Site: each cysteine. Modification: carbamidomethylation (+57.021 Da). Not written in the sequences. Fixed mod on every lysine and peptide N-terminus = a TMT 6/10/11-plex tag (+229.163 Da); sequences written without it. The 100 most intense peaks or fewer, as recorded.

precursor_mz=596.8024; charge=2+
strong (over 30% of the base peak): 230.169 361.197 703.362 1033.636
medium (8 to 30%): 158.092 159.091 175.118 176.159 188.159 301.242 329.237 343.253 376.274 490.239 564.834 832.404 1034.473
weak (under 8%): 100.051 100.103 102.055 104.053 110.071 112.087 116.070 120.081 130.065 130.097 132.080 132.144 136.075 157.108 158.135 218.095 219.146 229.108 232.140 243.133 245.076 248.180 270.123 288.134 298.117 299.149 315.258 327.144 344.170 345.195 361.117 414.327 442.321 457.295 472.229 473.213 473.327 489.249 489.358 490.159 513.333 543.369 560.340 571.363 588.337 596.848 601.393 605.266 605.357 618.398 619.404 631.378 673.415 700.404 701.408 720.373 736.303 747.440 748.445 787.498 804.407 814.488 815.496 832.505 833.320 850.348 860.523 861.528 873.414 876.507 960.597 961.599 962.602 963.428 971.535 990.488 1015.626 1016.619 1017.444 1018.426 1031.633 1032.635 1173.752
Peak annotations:
175.118 → y1 +R
361.197 → y2 +W
490.239 → y3 +E
605.266 → y4 +D
736.303 → y5 +M
850.348 → y6 +N
343.253 → b1 +I
457.295 → b2 +N
588.337 → b3 +M
703.362 → b4 +D
832.404 → b5 +E
157.108 → y1-H2O
158.092 → y1-NH3
344.170 → y2-NH3
472.229 → y3-H2O
473.213 → y3-NH3
833.320 → y6-NH3
315.258 → a1
560.340 → a3
804.407 → a5
361.117 → int. NMD
490.159 → int. NMDE
102.055 → immonium E
104.053 → immonium M
112.087 → immonium R-NH3
159.091 → immonium W
230.169 → intact tag
Suggested sequence: INMDEWR (0.99)
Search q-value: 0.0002; Protein's organism: Nematostella vectensis; Precursor neutral mass: 1191.590 Da; Stretches of unproven order: none

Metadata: Source species: Nematostella vectensis. Conditions of this sample: material: decellularized mesoglea (extracellular matrix). Digestion of the proteins employed trypsin. For these measurements the instrument was Q Exactive.